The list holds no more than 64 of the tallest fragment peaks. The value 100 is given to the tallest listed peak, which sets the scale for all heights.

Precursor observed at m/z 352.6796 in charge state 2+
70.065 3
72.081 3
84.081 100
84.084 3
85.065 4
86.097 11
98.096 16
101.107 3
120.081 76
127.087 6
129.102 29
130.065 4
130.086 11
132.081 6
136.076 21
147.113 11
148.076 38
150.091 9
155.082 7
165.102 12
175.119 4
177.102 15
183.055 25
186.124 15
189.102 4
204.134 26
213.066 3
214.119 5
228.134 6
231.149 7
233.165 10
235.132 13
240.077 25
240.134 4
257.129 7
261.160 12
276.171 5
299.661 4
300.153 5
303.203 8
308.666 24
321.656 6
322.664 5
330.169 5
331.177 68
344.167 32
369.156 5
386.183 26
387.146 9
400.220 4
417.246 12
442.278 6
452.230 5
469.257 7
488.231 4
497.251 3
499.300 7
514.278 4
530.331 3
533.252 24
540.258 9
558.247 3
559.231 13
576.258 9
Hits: no peptide assigned

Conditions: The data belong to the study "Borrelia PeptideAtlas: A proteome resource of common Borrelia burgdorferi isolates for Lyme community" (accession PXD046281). The sample is from Borreliella burgdorferi.